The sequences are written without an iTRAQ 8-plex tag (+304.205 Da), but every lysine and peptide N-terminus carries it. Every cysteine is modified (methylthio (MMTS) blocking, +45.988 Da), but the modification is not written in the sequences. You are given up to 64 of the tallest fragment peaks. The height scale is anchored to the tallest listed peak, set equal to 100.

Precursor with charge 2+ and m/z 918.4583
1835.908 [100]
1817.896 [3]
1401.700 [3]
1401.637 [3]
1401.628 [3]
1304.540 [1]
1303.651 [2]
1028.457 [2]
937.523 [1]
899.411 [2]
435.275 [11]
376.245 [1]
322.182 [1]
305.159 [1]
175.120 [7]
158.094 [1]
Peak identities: 158.09 (y(1)-NH3), 175.12 (y(1)), 305.16 (y(2)-NH3), 322.18 (y(2)), 376.25 (b(1)), 435.28 (y(3)), 899.41 (y(7)), 937.52 (b(5)), 1028.46 (y(8)), 1304.54 (y(10)), 1401.64 (b(9)), 1835.91 (parent)
Likeliest peptide: ARFEELCSDLFR 0.99
Modified residues: only the fixed ones
Elemental formula: C73[13C]7H126N21[15N]O23S2
Error: +0.4 ppm
Intensity explained: 93%
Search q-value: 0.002
Measured neutral mass: 1834.902 Da

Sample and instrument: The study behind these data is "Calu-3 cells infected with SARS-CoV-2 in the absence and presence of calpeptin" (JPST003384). The origin of the sample is Homo sapiens. The peptides come from proteins digested with trypsin. The spectra were recorded on TripleTOF 5600.